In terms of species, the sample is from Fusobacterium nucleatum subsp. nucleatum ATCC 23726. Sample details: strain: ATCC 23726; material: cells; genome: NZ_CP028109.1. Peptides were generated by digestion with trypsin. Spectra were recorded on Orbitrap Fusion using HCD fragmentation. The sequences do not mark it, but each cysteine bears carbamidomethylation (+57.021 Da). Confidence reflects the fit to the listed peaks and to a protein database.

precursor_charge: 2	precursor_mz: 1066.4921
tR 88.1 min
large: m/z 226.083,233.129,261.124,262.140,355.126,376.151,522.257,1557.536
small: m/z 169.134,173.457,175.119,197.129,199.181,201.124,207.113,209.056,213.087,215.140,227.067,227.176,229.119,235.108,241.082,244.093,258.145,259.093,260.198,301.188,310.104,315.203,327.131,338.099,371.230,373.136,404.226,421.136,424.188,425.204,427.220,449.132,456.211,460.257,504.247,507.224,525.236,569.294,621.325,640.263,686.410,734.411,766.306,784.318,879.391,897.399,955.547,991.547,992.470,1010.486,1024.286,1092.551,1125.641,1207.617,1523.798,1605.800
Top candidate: ENEEPYYTDGSILVPYDK
Confidence in the match: 0.99
Formula: C96H138N20O35 | Calculated monoisotopic mass: 2130.9633 Da | Error: +3.0 ppm | Intensity explained: 65% | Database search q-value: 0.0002 | Precursor neutral mass: 2130.970 Da
Peak annotations:
169.134 int VP-CO
197.129 int VP
199.181 int IL-CO
201.124 int SI
226.083 b2-H2O+
227.067 b2-NH3+
227.176 int IL
233.129 int PY-CO
241.082 int EE-H2O
244.093 b2+
258.145 int GSI
259.093 int EE
261.124 int PY
262.140 y2+
355.126 b3-H2O+
371.230 int GSIL
373.136 b3+
376.151 int PYD
424.188 int PYY
425.204 y3+
504.247 y4-H2O+
522.257 y4+
525.236 int PYYT
621.325 y5+
640.263 int PYYTD
734.411 y6+
991.547 y9+
1207.617 y11+